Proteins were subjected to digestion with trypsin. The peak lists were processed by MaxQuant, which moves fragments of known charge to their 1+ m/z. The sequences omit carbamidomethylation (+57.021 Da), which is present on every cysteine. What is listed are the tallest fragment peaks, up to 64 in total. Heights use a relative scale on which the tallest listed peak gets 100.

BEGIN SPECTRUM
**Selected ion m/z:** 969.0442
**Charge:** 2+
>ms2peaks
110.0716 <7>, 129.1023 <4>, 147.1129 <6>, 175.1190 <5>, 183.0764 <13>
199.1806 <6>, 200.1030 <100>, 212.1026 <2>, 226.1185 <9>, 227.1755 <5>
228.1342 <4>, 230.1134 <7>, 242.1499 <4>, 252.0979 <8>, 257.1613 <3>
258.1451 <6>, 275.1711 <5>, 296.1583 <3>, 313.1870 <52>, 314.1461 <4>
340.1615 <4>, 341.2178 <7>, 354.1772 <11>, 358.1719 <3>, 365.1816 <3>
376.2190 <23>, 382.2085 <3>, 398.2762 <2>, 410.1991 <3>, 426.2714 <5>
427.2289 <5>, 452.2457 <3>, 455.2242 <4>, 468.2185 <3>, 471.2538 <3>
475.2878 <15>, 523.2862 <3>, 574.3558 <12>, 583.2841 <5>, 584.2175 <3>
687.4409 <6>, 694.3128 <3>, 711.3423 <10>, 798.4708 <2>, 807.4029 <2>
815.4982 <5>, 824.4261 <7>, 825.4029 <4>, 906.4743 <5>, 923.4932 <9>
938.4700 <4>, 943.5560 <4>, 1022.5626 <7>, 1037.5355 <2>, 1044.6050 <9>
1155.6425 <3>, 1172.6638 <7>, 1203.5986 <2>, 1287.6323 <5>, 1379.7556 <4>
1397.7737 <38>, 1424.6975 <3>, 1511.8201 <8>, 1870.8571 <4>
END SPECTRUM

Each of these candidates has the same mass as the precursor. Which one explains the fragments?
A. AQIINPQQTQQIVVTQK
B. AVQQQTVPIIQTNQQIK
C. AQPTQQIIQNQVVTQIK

Best fit: A
The b and y ion matches total 15 for A, 2 for B and 4 for C.

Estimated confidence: 0.99
Fragment annotation:
147.1129,y1+
275.1711,y2+
376.2190,y3+
475.2878,y4+
574.3558,y5+
687.4409,y6+
815.4982,y7+
943.5560,y8+
1044.6050,y9+
1172.6638,y10+
1397.7737,y12+
1511.8201,y13+
200.1030,b2+
313.1870,b3+
426.2714,b4+
129.1023,y1-H2O+
257.1613,y2-H2O+
258.1451,y2-NH3+
798.4708,y7-NH3+
1155.6425,y10-NH3+
1379.7556,y12-H2O+
183.0764,b2-NH3+
296.1583,b3-NH3+
523.2862,b5-NH3+
398.2762,a4+
199.1806,internal II-CO
212.1026,internal NP
226.1185,internal PQ
227.1755,internal II
228.1342,internal IN
230.1134,internal QT
242.1499,internal QI
340.1615,internal NPQ
341.2178,internal IIN
354.1772,internal PQQ
358.1719,internal QQT
455.2242,internal PQQT
468.2185,internal NPQQ
471.2538,internal TQQI
583.2841,internal PQQTQ
711.3423,internal PQQTQQ